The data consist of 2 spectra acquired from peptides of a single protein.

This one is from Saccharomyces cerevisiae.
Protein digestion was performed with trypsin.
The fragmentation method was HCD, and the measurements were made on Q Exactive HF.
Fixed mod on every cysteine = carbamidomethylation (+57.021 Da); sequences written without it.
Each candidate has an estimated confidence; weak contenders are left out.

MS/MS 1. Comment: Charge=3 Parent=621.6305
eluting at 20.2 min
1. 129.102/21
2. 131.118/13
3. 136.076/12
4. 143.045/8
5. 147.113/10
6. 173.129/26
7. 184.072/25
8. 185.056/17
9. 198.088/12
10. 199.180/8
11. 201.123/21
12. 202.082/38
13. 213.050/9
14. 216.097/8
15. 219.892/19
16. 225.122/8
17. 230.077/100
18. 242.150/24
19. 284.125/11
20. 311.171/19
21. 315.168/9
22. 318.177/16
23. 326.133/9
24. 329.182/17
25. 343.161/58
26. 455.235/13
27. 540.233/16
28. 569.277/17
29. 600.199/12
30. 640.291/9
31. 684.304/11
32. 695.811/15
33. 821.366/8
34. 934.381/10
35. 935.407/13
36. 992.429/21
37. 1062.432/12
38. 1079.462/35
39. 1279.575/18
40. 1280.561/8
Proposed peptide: NDILQSLSGGGHDNHGNK
Est. probability: 99%
Peaks accounted for: 230.077 [b2+]; 343.161 [b3+]; 202.082 [a2+]; 1079.462 [y11+]; 173.129 [int. SL-CO]; 242.150 [int. LQ]; 201.123 [int. SL]; 992.429 [y10+]; 129.102 [y1-H2O+]; 311.171 [int. LQS-H2O]; 1279.575 [y13+]; 329.182 [int. LQS]; 569.277 [y5+]; 540.233 [y11++]; 318.177 [y3+]; 935.407 [y9+]; 455.235 [y4+]; 198.088 [int. QS-H2O]; 1062.432 [y11-NH3+]; 684.304 [y6+]; 147.113 [y1+]; 315.168 [a3+]; 326.133 [b3-NH3+]; 640.291 [y13++]; 213.050 [b2-NH3+]; 821.366 [y7+]; 216.097 [int. QS]

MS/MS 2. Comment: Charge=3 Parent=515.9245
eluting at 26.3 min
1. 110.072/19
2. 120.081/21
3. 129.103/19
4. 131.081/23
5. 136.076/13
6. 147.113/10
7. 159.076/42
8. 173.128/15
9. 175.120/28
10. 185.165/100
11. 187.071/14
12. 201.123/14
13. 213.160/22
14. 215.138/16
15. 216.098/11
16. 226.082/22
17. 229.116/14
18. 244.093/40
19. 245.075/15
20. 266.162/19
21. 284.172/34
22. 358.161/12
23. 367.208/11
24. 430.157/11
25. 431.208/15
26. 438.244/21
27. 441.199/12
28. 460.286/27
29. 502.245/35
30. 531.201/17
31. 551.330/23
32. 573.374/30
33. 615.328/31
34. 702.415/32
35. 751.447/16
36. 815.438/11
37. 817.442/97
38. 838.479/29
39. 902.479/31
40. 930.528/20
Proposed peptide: TGENEISSLLAM(+15.99)HK
Est. probability: 99%
Peaks accounted for: 159.076 [b2+]; 502.245 [y4+]; 284.172 [y2+]; 902.479 [y8+]; 615.328 [y5+]; 838.479 [y8-CH4SO+]; 551.330 [y5-CH4SO+]; 131.081 [a2+]; 438.244 [y4-CH4SO+]; 266.162 [y2-H2O+]; 129.103 [y1-H2O+]; 110.072 [imm H]; 531.201 [b5+]; 751.447 [y7-CH4SO+]; 431.208 [y3+]; 430.157 [int. GENE]; 367.208 [y3-CH4SO+]; 815.438 [y7+]; 147.113 [y1+]

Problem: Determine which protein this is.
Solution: Cell division control protein 53 (CDC53, Q12018).

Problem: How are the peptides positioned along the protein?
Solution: TGENEISSLLAMHK (339-352), NDILQSLSGGGHDNHGNK (710-727).

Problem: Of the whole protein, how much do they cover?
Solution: The coverage comes to 32 of 815 residues, or 4%.